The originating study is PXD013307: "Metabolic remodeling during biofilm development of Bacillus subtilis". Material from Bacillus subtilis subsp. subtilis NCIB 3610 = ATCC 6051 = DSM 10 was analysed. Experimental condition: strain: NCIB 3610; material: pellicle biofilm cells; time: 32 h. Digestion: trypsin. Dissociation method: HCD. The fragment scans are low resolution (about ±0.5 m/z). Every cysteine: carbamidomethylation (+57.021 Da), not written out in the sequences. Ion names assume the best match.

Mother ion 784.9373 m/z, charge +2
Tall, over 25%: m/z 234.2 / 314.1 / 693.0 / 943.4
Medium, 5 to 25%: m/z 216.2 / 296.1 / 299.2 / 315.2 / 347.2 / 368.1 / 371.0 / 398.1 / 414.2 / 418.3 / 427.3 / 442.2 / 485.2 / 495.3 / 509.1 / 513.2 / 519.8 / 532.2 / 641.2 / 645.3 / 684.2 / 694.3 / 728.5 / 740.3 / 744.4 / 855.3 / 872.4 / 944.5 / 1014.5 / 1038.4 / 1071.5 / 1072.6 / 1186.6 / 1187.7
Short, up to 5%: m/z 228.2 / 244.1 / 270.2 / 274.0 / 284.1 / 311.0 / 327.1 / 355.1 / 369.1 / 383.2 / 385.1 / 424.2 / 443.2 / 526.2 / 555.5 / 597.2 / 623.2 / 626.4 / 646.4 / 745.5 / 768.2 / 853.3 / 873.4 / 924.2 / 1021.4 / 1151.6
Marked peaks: 234.2 y2, 347.2 y3, 418.3 y4, 532.2 y5, 645.3 y6, 744.4 y7, 872.4 y8, 943.4 y9, 1014.5 y10, 1071.5 y11, 1186.6 y12, 693.0 y14 2+, 728.5 y15 2+, 383.2 b4, 626.4 b7, 1151.6 b12, 855.3 y8-NH3, 355.1 a4, 646.4 y6 isotope, 745.5 y7 isotope, 873.4 y8 isotope, 944.5 y9 isotope, 1072.6 y11 isotope, 1187.7 y12 isotope
First choice: IAPTDGAAQVLNAISK 99%
Modified residues: none
Matched intensity: 58%
From protein: Probable xanthine dehydrogenase subunit D (pucD, O32144)
Location: 394-409
Taxon: Bacillus subtilis